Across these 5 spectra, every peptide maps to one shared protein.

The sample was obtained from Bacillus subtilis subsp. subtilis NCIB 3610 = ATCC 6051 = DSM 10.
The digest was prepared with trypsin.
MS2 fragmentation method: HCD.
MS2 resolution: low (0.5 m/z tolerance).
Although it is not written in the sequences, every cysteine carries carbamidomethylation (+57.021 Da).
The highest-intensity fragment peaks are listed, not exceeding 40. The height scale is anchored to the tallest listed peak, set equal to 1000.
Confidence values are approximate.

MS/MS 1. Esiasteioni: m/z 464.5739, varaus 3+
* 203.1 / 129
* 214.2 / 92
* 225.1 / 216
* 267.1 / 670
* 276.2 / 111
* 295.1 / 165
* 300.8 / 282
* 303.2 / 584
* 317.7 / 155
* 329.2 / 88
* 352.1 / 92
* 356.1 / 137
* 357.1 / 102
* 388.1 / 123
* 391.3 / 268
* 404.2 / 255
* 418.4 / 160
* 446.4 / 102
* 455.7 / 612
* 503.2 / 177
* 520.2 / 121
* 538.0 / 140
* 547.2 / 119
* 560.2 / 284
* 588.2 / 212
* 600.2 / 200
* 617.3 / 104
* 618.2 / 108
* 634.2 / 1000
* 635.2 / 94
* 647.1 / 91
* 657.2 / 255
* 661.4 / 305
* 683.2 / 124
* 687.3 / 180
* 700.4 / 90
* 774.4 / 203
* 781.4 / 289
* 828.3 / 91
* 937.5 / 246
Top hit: VMSHYLTGVQTR
Assignment confidence: secure
Other contenders: none
Marked peaks:
mz,ion
203.1,a2
276.2,y2
388.1,y10^3 or y7^2
404.2,y3
503.2,y4
538.0,y9^2
560.2,y5
600.2,b5-H2O or b11-H2O^2
618.2,b5
647.1,y11^2
661.4,y6
774.4,y7
937.5,y8

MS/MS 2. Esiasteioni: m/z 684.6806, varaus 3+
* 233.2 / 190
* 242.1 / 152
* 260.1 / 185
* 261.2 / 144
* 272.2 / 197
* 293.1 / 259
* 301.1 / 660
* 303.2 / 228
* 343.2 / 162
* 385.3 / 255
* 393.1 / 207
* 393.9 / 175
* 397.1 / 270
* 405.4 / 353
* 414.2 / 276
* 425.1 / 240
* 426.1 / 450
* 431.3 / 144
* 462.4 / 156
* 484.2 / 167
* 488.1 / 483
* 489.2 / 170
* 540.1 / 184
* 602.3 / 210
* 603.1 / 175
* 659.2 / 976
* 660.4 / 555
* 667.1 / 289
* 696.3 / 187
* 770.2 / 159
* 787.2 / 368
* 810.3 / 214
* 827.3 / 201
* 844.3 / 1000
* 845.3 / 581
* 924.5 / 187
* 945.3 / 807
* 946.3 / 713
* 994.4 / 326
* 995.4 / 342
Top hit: IGKPYSGYGAITGQGNGQGAR
Assignment confidence: secure
Other contenders: none
Marked peaks:
mz,ion
303.2,y3
431.3,y4
462.4,b9^2
488.1,y5
489.2,y5+i
602.3,y6
659.2,y7
770.2,y8-NH3
787.2,y8
827.3,y9-NH3
844.3,y9
845.3,y9+i
945.3,y10
994.4,b10

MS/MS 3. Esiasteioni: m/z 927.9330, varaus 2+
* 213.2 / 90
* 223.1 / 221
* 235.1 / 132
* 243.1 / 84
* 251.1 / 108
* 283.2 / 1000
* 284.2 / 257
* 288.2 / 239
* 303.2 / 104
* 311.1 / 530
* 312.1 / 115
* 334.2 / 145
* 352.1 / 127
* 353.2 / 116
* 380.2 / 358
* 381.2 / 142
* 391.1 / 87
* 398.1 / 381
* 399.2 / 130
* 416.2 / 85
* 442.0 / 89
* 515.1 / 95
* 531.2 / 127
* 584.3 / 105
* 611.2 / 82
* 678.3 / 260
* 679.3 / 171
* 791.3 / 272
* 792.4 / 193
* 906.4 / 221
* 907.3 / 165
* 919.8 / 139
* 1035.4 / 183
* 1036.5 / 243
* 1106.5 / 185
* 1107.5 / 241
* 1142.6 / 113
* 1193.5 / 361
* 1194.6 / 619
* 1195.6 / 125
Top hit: YFSYTSAEDIFNELR
Assignment confidence: secure
Other contenders: none
Marked peaks:
mz,ion
283.2,a2
288.2,y2
311.1,b2
380.2,b3-H2O
398.1,b3
531.2,y4
678.3,y5
791.3,y6
906.4,y7
1035.4,y8
1106.5,y9
1193.5,y10

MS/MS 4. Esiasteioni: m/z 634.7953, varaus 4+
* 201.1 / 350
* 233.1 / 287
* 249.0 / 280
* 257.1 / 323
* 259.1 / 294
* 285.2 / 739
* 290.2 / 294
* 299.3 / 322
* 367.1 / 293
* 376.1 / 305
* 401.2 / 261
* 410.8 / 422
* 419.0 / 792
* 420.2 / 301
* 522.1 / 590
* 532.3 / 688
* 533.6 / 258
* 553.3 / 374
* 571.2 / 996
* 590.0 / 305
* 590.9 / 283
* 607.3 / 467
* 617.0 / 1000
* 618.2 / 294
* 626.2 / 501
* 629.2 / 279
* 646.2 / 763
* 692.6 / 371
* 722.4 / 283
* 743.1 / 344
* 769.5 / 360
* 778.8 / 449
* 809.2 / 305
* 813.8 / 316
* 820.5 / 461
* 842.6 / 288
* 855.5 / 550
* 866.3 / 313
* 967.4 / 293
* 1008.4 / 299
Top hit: HFESFMEIHPQTAATYNIEDR
Assignment confidence: secure
Other contenders: none
Marked peaks:
mz,ion
257.1,a2
285.2,b2
290.2,y2
401.2,y3-H2O
419.0,y3
420.2,y3+i
532.3,y4
629.2,y5-NH3
646.2,y5
692.6,b11^2
743.1,b12^2
778.8,b13^2
809.2,y6
813.8,b14^2

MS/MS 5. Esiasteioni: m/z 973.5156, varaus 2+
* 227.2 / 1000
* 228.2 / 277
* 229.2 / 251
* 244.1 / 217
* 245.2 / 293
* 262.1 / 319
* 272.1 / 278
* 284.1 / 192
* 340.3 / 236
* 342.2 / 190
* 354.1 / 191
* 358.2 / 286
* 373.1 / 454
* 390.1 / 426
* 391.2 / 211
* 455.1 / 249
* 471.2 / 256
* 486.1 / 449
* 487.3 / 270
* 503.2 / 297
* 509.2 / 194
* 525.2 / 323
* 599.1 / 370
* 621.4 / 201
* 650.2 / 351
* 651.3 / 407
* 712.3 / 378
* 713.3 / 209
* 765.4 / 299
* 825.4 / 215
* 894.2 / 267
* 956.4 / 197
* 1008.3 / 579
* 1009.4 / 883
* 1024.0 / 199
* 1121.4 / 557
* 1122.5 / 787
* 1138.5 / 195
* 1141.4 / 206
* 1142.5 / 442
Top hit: IIIDEQLINEDFIQSR
Assignment confidence: secure
Other contenders: none
Marked peaks:
mz,ion
227.2,b2
244.1,y2-H2O
262.1,y2
340.3,b3
390.1,y3
455.1,b4
503.2,y4
650.2,y5
712.3,b6
713.3,b6+i
765.4,y6
825.4,b7
894.2,y7
1008.3,y8
1121.4,y9

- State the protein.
  Assimilatory nitrate reductase catalytic subunit (nasC, P42434).

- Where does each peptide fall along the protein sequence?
  IIIDEQLINEDFIQSR (248-263), IGKPYSGYGAITGQGNGQGAR (337-357), YFSYTSAEDIFNELR (510-524), VMSHYLTGVQTR (604-615), HFESFMEIHPQTAATYNIEDR (624-644).

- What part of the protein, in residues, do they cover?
  85 of 710 residues, which is 12%.